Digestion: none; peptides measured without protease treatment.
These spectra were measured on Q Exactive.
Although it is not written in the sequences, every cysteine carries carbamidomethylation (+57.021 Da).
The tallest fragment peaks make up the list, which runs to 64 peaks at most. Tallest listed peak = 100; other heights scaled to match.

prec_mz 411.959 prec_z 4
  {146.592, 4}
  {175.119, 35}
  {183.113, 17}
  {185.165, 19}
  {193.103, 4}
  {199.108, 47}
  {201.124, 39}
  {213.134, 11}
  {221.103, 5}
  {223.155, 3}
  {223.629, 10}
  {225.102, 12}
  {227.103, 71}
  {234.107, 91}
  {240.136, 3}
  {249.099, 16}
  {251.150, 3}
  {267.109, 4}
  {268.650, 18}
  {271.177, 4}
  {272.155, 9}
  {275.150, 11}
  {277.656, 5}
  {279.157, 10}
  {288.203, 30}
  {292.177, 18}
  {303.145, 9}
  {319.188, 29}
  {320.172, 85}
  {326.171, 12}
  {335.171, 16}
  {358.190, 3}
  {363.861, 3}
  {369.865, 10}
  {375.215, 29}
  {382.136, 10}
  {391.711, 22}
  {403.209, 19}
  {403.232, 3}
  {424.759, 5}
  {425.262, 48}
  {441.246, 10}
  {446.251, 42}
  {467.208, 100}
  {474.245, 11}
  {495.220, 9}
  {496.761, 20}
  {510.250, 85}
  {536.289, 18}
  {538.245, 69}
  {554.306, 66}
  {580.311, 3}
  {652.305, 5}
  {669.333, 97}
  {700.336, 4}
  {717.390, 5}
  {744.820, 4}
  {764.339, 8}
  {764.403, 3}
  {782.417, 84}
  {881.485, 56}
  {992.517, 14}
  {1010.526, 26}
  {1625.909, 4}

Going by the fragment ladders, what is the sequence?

For the precursor at m/z 411.959 in charge state 4+, the neutral mass is 1643.807 Da.

From a start of water plus a proton (19.018), the y ions read from the C-terminal end:
y1 175.119: +156.101 = R
y2 288.203: +113.084 = L/I
y3 425.262: +137.059 = H
y4 554.306: +129.044 = E
y5 669.333: +115.027 = D
y6 782.417: +113.084 = L/I
y7 881.485: +99.068 = V
y8 1010.526: +129.041 = E
Step from the final y ion to the whole peptide (MH+): 634.29 = residues left unassigned

For the b series, read from the N-terminus and start from a proton (1.007):
b2 320.172: +319.165 = tentatively R + Y, order unknown
b3 467.208: +147.036 = M(+15.99)
b4 538.245: +71.037 = A
b6 764.339: +226.094 = tentatively E + P, order unknown

Given the precursor mass, the b ion at 538.245 and the y ion at 1010.526 break bonds that are 97.05 apart: P

That gives <319.165>M(+15.99)APEVLDEHLR; these steps do not settle the rest. L stands for leucine or isoleucine, which have the same mass.

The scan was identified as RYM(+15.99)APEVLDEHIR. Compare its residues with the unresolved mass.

- RY: calculated 319.164, observed 319.165
The whole peptide comes to 1643.809 Da, against 1643.807 measured.

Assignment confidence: 0.99
Annotation:
- y(1), 175.12
- internal PE-CO, 199.11
- y(3)++, 213.13
- internal HI-CO, 223.16
- b(3)-H2O++, 225.10
- internal PE, 227.10
- b(3)++, 234.11
- internal EH-H2O, 249.10
- internal HI, 251.15
- internal EH, 267.11
- y(4)-H2O++, 268.65
- y(2)-NH3, 271.18
- y(4)++, 277.66
- y(2), 288.20
- a(2), 292.18
- b(2)-NH3, 303.15
- b(2), 320.17
- internal PEV, 326.17
- y(5)++, 335.17
- y(9)+++, 369.87
- internal DEH, 382.14
- y(6)++, 391.71
- b(3)-CH4SO, 403.21
- y(3), 425.26
- y(7)++, 441.25
- b(3), 467.21
- b(4)-CH4SO, 474.25
- internal LDEH, 495.22
- y(8)-H2O++, 496.76
- a(4), 510.25
- b(4), 538.25
- y(4), 554.31
- y(5)-NH3, 652.31
- y(5), 669.33
- b(6), 764.34
- y(6)-H2O, 764.40
- y(6), 782.42
- y(7), 881.49
- y(8)-H2O, 992.52
- y(8), 1010.53